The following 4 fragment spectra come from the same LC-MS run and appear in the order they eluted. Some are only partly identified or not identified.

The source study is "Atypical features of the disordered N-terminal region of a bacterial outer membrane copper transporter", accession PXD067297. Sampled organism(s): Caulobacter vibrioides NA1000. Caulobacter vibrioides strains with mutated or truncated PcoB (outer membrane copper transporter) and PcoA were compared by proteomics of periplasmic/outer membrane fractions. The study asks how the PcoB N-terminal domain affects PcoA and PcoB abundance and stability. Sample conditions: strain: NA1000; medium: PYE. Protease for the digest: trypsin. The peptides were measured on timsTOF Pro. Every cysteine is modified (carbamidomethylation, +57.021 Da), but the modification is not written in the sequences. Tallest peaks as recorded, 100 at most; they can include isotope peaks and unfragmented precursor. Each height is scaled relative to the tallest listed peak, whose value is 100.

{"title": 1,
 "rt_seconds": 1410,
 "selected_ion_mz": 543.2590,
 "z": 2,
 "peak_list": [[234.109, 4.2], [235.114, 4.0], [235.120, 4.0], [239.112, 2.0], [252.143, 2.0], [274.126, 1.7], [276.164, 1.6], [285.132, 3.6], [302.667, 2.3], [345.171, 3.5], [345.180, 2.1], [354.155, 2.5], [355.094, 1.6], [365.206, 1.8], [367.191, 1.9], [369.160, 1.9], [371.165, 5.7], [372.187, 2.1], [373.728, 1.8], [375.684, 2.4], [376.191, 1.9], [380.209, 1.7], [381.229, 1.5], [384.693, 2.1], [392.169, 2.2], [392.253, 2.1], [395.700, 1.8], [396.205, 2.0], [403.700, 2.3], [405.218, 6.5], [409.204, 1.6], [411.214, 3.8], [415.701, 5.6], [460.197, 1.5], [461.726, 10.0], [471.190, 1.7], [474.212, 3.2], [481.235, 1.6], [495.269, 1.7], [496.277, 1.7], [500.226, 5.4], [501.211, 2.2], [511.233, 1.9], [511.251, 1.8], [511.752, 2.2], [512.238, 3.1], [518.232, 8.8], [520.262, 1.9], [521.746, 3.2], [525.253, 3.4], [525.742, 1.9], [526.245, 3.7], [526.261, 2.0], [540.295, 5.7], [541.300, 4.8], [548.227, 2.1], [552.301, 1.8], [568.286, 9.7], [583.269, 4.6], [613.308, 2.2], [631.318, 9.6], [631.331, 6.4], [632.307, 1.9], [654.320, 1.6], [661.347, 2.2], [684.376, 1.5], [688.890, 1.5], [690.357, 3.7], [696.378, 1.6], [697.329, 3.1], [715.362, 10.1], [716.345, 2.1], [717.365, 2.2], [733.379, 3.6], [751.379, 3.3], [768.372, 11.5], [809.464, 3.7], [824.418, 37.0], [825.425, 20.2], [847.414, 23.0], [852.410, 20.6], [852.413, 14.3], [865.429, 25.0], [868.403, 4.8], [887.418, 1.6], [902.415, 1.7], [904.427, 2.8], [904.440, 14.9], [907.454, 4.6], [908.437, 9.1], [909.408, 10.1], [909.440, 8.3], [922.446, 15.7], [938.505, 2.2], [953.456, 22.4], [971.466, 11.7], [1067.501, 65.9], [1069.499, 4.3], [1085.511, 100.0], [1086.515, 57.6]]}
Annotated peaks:
* 234.109 = y2 +TN
* 371.165 = y3 +H
* 518.232 = y4 +F
* 631.318 = y5 +I
* 768.372 = y6 +H
* 384.693 = y6(2+)
* 865.429 = y7 +P
* 922.446 = y8 +G
* 461.726 = y8(2+)
* 568.286 = b5
* 715.362 = b6 +F
* 852.413 = b7 +H
* 953.456 = b8 +T
* 500.226 = y4-H2O
* 501.211 = y4-NH3
* 613.308 = y5-H2O
* 375.684 = y6-H2O(2+)
* 847.414 = y7-H2O
* 904.440 = y8-H2O
* 540.295 = a5
* 824.418 = a7
* 1085.511 = p
* 495.269 = internal-PHIF
* 733.379 = internal-PHIFHT
* 825.425 = a7 iso1
* 1086.515 = p iso1
Candidate sequences: {"YGPHIFHTN": "99%"}
PTMs: none; Calculated mass: 1084.5090 Da; Error: -5.1 ppm; Share of listed intensity explained: 58%; Backbone bonds with an ion: 8 of 8; Neutral mass: 1084.503 Da

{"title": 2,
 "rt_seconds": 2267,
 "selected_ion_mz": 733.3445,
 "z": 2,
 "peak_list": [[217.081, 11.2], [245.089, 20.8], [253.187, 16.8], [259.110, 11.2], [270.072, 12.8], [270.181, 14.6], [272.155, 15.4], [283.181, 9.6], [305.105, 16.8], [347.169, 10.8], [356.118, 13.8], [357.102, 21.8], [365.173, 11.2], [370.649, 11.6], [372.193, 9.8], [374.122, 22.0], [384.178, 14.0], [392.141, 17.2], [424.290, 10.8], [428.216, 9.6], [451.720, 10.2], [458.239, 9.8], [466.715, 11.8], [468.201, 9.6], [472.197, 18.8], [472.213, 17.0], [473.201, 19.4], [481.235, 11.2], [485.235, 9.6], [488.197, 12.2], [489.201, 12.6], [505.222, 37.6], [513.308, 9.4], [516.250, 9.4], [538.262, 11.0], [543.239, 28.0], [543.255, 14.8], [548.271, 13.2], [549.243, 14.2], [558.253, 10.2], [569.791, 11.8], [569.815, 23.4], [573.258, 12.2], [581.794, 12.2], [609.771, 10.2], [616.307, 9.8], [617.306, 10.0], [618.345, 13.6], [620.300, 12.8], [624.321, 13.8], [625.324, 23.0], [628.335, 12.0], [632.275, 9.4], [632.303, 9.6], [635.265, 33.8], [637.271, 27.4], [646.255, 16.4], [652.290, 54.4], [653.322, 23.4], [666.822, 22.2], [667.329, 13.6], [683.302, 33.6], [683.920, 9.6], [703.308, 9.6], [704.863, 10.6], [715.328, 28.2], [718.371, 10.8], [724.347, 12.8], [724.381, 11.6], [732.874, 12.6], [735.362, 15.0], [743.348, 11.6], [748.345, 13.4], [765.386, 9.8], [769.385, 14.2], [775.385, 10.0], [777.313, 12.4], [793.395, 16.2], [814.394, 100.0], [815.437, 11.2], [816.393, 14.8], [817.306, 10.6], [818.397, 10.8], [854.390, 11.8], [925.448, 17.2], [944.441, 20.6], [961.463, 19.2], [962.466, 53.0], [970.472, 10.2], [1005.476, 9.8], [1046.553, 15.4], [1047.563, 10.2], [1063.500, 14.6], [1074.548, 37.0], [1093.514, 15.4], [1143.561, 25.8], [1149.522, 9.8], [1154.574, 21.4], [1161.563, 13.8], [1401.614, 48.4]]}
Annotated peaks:
* 305.105 = y3 +NGD
* 392.141 = y4 +S
* 505.222 = y5 +L
* 652.290 = y6 +F
* 765.386 = y7 +L
* 428.216 = b5
* 543.239 = b6 +D
* 814.394 = b9 +SAL
* 961.463 = b10 +F
* 1074.548 = b11 +L
* 1161.563 = b12 +S
* 488.197 = y5-NH3
* 635.265 = y6-NH3
* 748.345 = y7-NH3
* 818.397 = y8-H2O
* 683.302 = b8-H2O
* 1143.561 = b12-H2O
* 1046.553 = a11
* 724.347 = p-H2O(2+)
* 1047.563 = a11 iso1
Candidate sequences: {"APTSADSALFLSNGD": "99%"}
PTMs: none; Calculated mass: 1464.6733 Da; Error: +0.8 ppm; Share of listed intensity explained: 30%; Backbone bonds with an ion: 7 of 14; Neutral mass: 1464.674 Da

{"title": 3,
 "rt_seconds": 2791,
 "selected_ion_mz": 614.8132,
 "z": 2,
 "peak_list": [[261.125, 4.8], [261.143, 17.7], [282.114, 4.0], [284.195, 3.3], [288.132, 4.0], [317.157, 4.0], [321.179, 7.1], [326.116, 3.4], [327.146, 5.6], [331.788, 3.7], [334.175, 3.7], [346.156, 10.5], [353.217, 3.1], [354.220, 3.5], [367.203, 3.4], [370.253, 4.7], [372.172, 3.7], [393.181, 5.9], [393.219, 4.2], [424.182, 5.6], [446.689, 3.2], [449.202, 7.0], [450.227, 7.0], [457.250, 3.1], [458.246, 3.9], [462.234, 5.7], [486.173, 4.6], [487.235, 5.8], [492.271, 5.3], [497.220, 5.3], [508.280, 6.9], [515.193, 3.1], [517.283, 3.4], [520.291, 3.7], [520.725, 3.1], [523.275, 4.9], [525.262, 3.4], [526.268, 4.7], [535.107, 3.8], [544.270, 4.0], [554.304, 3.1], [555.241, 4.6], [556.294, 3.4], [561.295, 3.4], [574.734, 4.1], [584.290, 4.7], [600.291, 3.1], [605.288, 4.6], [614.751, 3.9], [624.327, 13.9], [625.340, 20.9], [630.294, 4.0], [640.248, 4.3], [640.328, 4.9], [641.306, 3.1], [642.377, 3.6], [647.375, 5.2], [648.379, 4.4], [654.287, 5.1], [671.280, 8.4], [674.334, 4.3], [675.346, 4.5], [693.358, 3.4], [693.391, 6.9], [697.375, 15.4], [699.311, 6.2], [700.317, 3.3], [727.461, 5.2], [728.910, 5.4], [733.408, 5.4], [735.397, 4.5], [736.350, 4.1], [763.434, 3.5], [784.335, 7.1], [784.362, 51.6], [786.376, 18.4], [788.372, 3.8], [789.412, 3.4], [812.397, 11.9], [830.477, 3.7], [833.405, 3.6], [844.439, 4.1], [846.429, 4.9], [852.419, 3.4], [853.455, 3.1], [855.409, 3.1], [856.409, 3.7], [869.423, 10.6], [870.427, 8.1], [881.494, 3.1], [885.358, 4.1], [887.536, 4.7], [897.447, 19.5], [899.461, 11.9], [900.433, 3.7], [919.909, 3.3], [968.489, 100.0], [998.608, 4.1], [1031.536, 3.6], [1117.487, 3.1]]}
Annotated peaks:
* 261.143 = y2 +LE
* 605.288 = y5 +CLA
* 844.439 = y8 +PAA
* 624.327 = b7
* 784.362 = b8 +C
* 897.447 = b9 +L
* 968.489 = b10 +A
* 367.203 = b4-H2O
Candidate sequences: {"IGVDPAACLALE": "45%"}
Neutral mass: 1227.612 Da

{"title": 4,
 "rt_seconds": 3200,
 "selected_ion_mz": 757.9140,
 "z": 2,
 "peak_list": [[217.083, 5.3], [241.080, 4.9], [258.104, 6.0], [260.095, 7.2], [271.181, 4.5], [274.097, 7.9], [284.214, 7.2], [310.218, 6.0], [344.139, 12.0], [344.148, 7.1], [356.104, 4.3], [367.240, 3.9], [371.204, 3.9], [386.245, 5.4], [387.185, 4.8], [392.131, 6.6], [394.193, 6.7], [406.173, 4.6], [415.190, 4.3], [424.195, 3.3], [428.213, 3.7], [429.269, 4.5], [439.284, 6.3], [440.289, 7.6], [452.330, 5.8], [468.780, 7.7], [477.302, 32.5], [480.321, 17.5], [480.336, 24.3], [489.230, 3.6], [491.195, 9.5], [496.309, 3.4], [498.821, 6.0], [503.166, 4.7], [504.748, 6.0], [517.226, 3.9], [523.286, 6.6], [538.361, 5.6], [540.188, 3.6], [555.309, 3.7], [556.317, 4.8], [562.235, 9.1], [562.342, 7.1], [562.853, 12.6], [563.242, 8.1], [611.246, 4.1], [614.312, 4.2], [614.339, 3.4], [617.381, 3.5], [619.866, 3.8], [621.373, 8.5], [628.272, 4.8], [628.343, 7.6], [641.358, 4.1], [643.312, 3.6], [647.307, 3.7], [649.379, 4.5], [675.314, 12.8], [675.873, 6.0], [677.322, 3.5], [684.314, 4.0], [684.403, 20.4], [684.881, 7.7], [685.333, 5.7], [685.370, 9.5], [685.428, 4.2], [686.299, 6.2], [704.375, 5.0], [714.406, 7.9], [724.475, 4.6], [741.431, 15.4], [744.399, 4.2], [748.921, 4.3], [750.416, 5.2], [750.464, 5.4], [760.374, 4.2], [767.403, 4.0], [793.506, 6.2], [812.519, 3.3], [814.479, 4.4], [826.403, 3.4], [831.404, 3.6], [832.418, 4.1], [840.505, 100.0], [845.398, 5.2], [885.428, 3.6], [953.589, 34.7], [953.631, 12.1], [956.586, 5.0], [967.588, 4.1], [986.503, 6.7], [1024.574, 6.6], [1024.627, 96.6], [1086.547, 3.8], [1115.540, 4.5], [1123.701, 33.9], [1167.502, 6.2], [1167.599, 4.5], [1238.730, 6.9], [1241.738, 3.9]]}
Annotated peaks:
* 392.131 = y3 +DEE
* 491.195 = y4 +V
* 562.235 = y5 +A
* 675.314 = y6 +L
* 831.404 = y8 +GV
* 367.240 = b3 +RLP
* 480.336 = b4 +I
* 684.403 = b6 +GF
* 741.431 = b7 +G
* 840.505 = b8 +V
* 953.589 = b9 +L
* 477.302 = b9(2+)
* 1024.627 = b10 +A
* 1123.701 = b11 +V
* 562.342 = b11(2+)
* 1238.730 = b12 +D
* 619.866 = b12(2+)
* 468.780 = b9-NH3(2+)
* 675.873 = b13-NH3(2+)
* 452.330 = a4
* 748.921 = p-H2O(2+)
Candidate sequences: {"RLPIGFGVLAVDEE": "99%"}
PTMs: none; Calculated mass: 1513.8140 Da; Error: -0.4 ppm; Share of listed intensity explained: 50%; Backbone bonds with an ion: 9 of 13; Neutral mass: 1513.813 Da